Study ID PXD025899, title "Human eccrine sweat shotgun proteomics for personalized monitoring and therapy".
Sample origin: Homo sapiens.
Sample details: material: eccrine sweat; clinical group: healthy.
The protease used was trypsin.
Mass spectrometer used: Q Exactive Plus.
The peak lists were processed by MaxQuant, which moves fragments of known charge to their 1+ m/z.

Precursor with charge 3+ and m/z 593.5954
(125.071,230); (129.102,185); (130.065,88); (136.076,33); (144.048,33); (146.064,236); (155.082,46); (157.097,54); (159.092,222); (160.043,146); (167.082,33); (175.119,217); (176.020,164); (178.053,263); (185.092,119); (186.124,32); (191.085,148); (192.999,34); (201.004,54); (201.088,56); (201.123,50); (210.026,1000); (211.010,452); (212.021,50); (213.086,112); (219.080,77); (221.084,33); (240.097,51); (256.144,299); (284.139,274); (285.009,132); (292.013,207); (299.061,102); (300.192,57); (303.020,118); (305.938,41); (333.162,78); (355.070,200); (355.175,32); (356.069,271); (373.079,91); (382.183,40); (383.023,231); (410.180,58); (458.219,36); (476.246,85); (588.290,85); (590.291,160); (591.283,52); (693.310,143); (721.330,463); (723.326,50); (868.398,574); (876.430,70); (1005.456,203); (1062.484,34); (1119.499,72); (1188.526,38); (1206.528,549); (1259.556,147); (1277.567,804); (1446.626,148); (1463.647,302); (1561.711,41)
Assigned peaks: y1 +R (175.119), y4 +TAE (476.246), y5 +N (590.291), y6 +M (721.330), y7 +F (868.398), y8 +H (1005.456), y9 +G (1062.484), y10 +G (1119.499), y11 +S (1206.528), y12 +A (1277.567), y13 +W (1463.647), b2 +MS (219.080), y11-H2O (1188.526), y12-H2O (1259.556), y13-NH3 (1446.626), y13-H2O^2+ (723.326), a2 (191.085), internal SP-CO (157.097), internal SP-H2O (167.082), internal SP (185.092), internal AE (201.088), internal PW-CO (256.144), internal PW (284.139), internal PWA (355.175), imm W (159.092)
Likeliest peptide: MSPWASGGHFMNTAER
Estimated confidence: 0.99
Modified residues: none
Elemental formula: C76H111N23O23S2
Precursor error: -1.2 ppm
Matched intensity: 49%
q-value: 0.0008
Species: Homo sapiens
Observed mass: 1777.764 Da
Residues whose order the peaks leave open: M1-S2, T13-E15